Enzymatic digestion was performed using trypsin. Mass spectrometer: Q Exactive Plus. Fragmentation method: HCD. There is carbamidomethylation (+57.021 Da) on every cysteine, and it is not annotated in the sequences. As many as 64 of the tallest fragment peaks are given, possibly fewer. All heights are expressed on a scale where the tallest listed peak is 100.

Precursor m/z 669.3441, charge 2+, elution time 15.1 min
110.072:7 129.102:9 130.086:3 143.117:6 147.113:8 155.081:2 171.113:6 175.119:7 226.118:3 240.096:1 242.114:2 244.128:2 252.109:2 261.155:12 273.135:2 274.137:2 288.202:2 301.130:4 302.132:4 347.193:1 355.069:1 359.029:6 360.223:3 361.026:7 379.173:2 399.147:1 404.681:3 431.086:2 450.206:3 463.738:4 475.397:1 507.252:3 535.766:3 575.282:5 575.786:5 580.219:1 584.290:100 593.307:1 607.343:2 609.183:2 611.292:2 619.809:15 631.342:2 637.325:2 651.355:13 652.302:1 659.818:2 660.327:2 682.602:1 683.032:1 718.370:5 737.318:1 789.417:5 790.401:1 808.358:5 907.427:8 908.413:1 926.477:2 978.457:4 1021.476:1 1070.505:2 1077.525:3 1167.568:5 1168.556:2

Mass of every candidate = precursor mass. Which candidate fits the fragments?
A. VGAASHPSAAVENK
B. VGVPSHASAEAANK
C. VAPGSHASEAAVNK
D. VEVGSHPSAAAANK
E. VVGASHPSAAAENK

C - VAPGSHASEAAVNK.

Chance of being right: 0.99
Annotation: imm(H) = 110.072; y1-H2O = 129.102; y1-NH3 = 130.086; a2 = 143.117; y1 = 147.113; int(PG) = 155.081; b2 = 171.113; int(APG) = 226.118; int(PGS) = 242.114; y2-NH3 = 244.128; y2 = 261.155; y3 = 360.223; int(PGSH) = 379.173; int(PGSHA) = 450.206; y9++ = 463.738; y10++ = 507.252; y11++ = 535.766; y12-H2O++ = 575.282; y12-NH3++ = 575.786; y12++ = 584.290; y13-NH3++ = 611.292; y13++ = 619.809; y6 = 631.342; prec-H2O++ = 660.327; y7 = 718.370; y8 = 789.417; b10 = 907.427; y9 = 926.477; b11 = 978.457; y11 = 1070.505; b12 = 1077.525; y12 = 1167.568